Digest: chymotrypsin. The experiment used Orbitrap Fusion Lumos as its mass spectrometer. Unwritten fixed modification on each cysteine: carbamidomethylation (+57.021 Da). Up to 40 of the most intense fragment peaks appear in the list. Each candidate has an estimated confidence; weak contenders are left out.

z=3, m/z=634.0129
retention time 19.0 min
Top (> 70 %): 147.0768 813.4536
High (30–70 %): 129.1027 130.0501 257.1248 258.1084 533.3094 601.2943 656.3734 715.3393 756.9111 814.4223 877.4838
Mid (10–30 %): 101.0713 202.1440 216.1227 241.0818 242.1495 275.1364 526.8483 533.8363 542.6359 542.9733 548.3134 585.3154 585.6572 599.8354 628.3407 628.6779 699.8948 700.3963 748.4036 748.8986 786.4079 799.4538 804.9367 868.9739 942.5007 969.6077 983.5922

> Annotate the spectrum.
y1 +Q	147.08
y2 +Q	275.14
b5	601.29
b6 +N	715.34
b8 +VK	942.50
b10++ +KQ	599.84
b11++ +I	656.37
b12++ +S	699.89
b13++ +N	756.91
b14++ +L	813.45
b15++ +Q	877.48
y1-NH3	130.05
y2-H2O	257.12
y2-NH3	258.11
b13-NH3++	748.40
b14-NH3++	804.94
b15-NH3++	868.97
precursor-NH3+++	628.34
QI internal	242.15
immonium Q	101.07
precursor-NH3+++ 13C	628.68
b12++ 13C	700.40
b13-NH3++ 13C	748.90

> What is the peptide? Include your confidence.
RSEIDNVKKQISNLQQ 0.99

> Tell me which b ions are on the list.
b5, b6, b8, b10, b11, b12, b13, b14 and b15.

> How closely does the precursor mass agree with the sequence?
Theoretical m/z = 634.0131, thus error = -0.3 ppm.